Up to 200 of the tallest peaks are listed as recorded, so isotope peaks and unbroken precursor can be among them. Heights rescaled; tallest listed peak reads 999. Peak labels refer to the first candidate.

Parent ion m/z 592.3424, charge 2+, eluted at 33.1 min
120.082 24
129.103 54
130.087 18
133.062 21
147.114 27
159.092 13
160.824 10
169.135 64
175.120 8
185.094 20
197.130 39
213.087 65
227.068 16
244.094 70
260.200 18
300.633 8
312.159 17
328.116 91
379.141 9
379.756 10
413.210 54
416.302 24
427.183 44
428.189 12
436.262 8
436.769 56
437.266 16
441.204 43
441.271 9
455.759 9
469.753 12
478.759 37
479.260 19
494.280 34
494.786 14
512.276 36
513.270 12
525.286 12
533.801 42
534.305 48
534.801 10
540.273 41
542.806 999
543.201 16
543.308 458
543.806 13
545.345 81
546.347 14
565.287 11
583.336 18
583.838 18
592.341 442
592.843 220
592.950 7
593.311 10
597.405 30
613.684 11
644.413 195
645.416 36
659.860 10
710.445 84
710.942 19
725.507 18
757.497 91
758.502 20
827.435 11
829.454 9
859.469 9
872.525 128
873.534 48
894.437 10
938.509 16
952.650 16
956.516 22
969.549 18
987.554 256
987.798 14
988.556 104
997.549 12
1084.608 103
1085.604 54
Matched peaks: 147.114 is y1; 260.200 is y2; 416.302 is y3; 545.345 is y4; 644.413 is y5; 757.497 is y6; 872.525 is y7; 436.769 is y7^2; 987.554 is y8; 494.280 is y8^2; 1084.608 is y9; 542.806 is y9^2; 197.130 is b2; 312.159 is b3; 427.183 is b4; 540.273 is b5; 129.103 is y1-18; 130.087 is y1-17; 969.549 is y8-18; 533.801 is y9-18^2; 169.135 is a2; 512.276 is a5; 583.336 is precursor-18^2; 592.341 is precursor^2; 185.094 is internal PD-28; 213.087 is internal PD; 328.116 is internal PDD; 441.204 is internal PDDI; 428.189 is b4+i; 494.786 is y8^2+i; 534.305 is y9-18^2+i; 534.801 is y9-18^2+2i; 543.308 is y9^2+i; 543.806 is y9^2+2i; 546.347 is y4+i; 583.838 is precursor-18^2+i; 592.843 is precursor^2+i; 645.416 is y5+i; 758.502 is y6+i; 873.534 is y7+i; 988.556 is y8+i; 1085.604 is y9+i
Candidate peptides:
1. VPDDIVERLK - 99%
Theoretical neutral mass: 1182.6608 Da
Precursor mass error: +7.9 ppm
Bonds covered: 9 of 9
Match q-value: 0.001
From protein: Methylenetetrahydrofolate reductase (SAMN02745219_00964, A0A1M6DLP4)
Termini: one end was not made by the enzyme

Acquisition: Source organism: Desulfofundulus sp. TPOSR. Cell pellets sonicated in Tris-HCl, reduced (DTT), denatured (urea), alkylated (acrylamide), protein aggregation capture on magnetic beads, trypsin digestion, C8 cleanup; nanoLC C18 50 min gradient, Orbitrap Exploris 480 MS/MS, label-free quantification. Recorded for this sample: strain: TPOSR (DSM 110707); genome: GCF_011393055.1; material: cells; time: mid-exponential phase. Digestion enzyme: trypsin. Note that the data were acquired on Orbitrap Exploris 480 with HCD fragmentation.